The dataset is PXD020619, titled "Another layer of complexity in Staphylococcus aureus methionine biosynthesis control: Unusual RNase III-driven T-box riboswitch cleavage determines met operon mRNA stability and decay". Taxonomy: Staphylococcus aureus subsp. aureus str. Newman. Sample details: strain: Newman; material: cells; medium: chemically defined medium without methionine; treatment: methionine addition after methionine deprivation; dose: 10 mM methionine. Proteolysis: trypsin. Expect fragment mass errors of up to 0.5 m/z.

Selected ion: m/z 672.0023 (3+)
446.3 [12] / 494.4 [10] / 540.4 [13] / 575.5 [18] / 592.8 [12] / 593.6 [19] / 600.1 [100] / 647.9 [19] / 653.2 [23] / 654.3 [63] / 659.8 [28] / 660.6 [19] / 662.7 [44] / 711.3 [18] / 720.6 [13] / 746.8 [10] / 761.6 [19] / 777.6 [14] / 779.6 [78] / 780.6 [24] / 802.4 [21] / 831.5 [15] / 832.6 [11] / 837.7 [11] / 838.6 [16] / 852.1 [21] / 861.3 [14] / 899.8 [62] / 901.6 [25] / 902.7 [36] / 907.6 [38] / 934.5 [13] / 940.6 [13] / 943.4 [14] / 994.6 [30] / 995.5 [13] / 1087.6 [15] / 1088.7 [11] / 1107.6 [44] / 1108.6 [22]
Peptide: SEYH(cam)EQYLKDAVLSFK
P(correct): 45%
Also possible: (cam)-SEYHEQYLKDAVLSFK - 20%
Observed mass: 2012.985 Da
Fragment annotation (best match): 600.1 is y14(3+), 779.6 is y7, 899.8 is y14(2+), 1107.6 is b8, 907.6 is y8, 994.6 is b7, 780.6 is y7+i, 1108.6 is b8+i, 852.1 is b14-H2O(2+), 593.6 is y5, 711.3 is b11(2+), 575.5 is y5-H2O, 831.5 is b6, 861.3 is b14(2+), 995.5 is b7+i, 934.5 is b15(2+), 592.8 is y10(2+), 494.4 is y4